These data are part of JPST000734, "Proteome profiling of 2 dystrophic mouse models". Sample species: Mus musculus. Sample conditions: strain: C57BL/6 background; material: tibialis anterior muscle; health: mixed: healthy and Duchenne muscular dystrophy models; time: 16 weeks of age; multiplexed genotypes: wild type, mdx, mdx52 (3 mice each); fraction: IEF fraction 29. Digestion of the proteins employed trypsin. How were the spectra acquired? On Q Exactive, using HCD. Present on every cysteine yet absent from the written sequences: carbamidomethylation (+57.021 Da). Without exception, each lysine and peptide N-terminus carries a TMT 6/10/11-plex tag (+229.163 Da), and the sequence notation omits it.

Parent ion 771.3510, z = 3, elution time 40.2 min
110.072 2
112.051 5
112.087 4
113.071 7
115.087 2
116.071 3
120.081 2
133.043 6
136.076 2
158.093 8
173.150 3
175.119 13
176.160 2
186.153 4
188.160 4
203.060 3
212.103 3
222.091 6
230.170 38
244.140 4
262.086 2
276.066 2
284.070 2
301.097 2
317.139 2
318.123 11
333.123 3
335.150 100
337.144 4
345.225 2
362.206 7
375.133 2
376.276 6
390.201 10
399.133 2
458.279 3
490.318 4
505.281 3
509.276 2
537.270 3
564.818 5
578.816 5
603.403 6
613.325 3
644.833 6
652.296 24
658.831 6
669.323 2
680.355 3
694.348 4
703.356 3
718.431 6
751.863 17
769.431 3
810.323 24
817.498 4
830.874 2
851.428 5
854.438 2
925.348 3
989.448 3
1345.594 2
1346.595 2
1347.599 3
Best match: CFDKFCAN(+0.98)TCVDCR - high
Theoretical neutral mass: 2311.0260 Da
Mass error: +2.3 ppm
Cleavages seen: 10 of 13
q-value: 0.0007
Protein match: Four and a half LIM domains protein 1 (Fhl1, P97447)
Observed mass: 2311.031 Da
Ion assignments: 112.087: Imm-R-17 | 120.081: Imm-F | 133.043: Imm-C(cam) | 158.093: y1-17 | 175.119: y1 | 230.170: tag ion | 262.086: internal-TC | 276.066: internal-DC | 317.139: y2-18 | 318.123: y2-17 | 335.150: y2 | 362.206: a1 | 375.133: internal-CVD | 390.201: b1 | 505.281: b4^2 | 509.276: a2 | 537.270: b2 | 578.816: b5^2 | 652.296: b3 | 658.831: b6^2 | 694.348: b7^2 | 751.863: b8^2 | 810.323: y6 | 830.874: y11^2 | 925.348: y7 | 989.448: b12^2